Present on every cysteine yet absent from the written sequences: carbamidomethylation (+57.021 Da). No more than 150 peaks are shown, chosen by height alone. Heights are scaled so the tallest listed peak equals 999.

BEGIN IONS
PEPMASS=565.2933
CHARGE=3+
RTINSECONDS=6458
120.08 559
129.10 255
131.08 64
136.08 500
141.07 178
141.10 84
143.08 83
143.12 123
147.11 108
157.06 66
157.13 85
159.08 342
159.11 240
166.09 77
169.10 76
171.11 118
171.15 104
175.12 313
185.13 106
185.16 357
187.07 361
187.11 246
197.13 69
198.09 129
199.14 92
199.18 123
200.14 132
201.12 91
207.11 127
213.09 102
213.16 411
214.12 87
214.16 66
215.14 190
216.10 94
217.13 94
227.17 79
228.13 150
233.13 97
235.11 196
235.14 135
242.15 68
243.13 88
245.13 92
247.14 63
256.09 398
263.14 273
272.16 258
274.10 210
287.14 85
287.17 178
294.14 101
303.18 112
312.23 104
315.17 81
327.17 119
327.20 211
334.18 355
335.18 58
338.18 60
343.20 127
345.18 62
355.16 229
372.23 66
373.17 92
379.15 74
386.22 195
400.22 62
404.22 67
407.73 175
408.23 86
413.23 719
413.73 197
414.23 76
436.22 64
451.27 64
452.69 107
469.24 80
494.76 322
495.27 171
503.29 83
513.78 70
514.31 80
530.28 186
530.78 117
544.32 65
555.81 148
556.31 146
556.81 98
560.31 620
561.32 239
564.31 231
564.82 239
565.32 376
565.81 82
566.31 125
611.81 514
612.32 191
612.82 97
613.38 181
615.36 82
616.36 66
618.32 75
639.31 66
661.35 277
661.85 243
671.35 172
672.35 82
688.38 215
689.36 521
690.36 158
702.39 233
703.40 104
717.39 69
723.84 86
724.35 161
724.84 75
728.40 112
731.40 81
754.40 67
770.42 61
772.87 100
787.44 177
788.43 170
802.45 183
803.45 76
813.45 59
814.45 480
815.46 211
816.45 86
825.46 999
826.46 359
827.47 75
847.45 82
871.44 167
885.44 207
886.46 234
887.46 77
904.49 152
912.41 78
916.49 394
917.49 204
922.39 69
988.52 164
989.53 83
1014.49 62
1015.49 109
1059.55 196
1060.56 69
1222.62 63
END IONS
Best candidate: GESVVYAYPDVKPNR, probability 0.90
Mods: none
Molecular formula: C76H116N20O24
Precursor mass error: +6.4 ppm
Backbone bonds with an ion: 12 of 14
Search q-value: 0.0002
Measured neutral mass: 1692.858 Da
Order taken from the database: G1-E2, P13-N14
Marked peaks: {"175.12": "y_1", "386.22": "y_3", "514.31": "y_4", "613.38": "y_5", "728.40": "y_6", "825.46": "y_7", "413.23": "y_7++", "988.52": "y_8", "494.76": "y_8++", "1059.55": "y_9", "530.28": "y_9++", "1222.62": "y_10", "611.81": "y_10++", "661.35": "y_11++", "754.40": "y_13++", "187.07": "b_2", "274.10": "b_3", "373.17": "b_4", "404.22": "y_7-H2O++", "256.09": "b_3-H2O", "355.16": "b_4-H2O", "159.08": "a_2", "345.18": "a_4", "334.18": "internal-VYA", "343.20": "internal-DVK", "136.08": "imm(Y)", "335.18": "internal-VYA M+1", "413.73": "y_7++ M+1", "414.23": "y_7++ M+2", "495.27": "y_8++ M+1", "530.78": "y_9++ M+1", "612.32": "y_10++ M+1", "612.82": "y_10++ M+2", "661.85": "y_11++ M+1", "826.46": "y_7 M+1", "827.47": "y_7 M+2", "989.53": "y_8 M+1", "1060.56": "y_9 M+1"}

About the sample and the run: Recorded for this sample: organism: Synechococcus; treatment: uninfected. The proteins had been digested by trypsin. Instrument: Q Exactive; fragmentation: HCD.